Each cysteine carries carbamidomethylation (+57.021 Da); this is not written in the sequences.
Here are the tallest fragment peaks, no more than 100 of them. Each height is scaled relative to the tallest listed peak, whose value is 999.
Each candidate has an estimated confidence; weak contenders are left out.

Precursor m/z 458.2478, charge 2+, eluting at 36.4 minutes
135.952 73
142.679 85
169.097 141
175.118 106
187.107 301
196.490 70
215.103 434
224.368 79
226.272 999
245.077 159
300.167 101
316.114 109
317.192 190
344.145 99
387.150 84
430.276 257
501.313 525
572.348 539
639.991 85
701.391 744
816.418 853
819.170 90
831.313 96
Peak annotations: [(175.12, "y1 +R"), (317.19, "y3 +AA"), (430.28, "y4 +L"), (501.31, "y5 +A"), (572.35, "y6 +A"), (701.39, "y7 +E"), (816.42, "y8 +D"), (215.10, "b2 +VD"), (344.15, "b3 +E"), (300.17, "y3-NH3"), (187.11, "a2"), (245.08, "internal DE"), (316.11, "internal DEA"), (387.15, "internal DEAA")]
Suggested sequence: VDEAALAAR (confidence 99%)
Formula: C38H66N12O14
Precursor error: -1.2 ppm
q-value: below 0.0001
From protein: Uncharacterized protein (CHLRE_18g749797v5, A0A2K3CNK3)
Residues: 1699-1707

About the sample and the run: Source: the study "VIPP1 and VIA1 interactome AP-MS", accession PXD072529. The study's record names Synechocystis sp. PCC 6803 and Chlamydomonas reinhardtii. Digitonin lysis, anti-VIPP1 (Protein A Dynabeads) or anti-FLAG M2 immunoprecipitation, SDS-PAGE, in-gel reduction, alkylation and trypsin digestion; nano-LC C18 with Orbitrap Exploris 480 FAIMS DDA or Orbitrap Astral DIA. The sample: extract: co-immunoprecipitation eluate, in-gel trypsin digest. The sample was digested using trypsin. The method of fragmentation was HCD.